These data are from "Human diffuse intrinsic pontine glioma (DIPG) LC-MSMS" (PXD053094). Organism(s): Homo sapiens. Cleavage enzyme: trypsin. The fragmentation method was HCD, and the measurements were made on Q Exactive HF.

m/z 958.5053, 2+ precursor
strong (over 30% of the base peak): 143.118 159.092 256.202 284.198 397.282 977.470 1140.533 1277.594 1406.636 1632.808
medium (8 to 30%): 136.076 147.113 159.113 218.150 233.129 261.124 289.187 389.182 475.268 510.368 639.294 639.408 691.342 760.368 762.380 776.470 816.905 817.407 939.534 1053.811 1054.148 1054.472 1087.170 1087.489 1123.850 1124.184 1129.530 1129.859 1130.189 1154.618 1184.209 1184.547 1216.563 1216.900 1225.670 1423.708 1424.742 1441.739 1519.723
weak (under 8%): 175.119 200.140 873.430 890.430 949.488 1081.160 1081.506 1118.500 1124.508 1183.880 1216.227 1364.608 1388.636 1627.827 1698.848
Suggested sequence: [+57.0215]-LIILEHYSQASEWAAK, probability 0.65
Observed mass: 1914.996 Da
Peak assignments: 136.076 [immonium Y]; 143.118 [a1]; 147.113 [y1]; 159.092 [immonium W]; 200.140 [y2-H2O]; 218.150 [y2]; 256.202 [a2]; 284.198 [b2]; 289.187 [y3]; 397.282 [b3]; 475.268 [y4]; 510.368 [b4]; 639.294 [y11^2]; 639.408 [b5]; 691.342 [y6]; 760.368 [y13^2]; 762.380 [y7]; 776.470 [b6]; 816.905 [y14^2]; 817.407 [y14^2 13C]; 890.430 [y8]; 939.534 [b7]; 949.488 [parent-H2O^2]; 977.470 [y9]; 1140.533 [y10]; 1154.618 [b9]; 1225.670 [b10]; 1277.594 [y11]; 1388.636 [y12-H2O]; 1406.636 [y12]; 1441.739 [b12]; 1519.723 [y13]; 1627.827 [b13]; 1632.808 [y14]; 1698.848 [b14]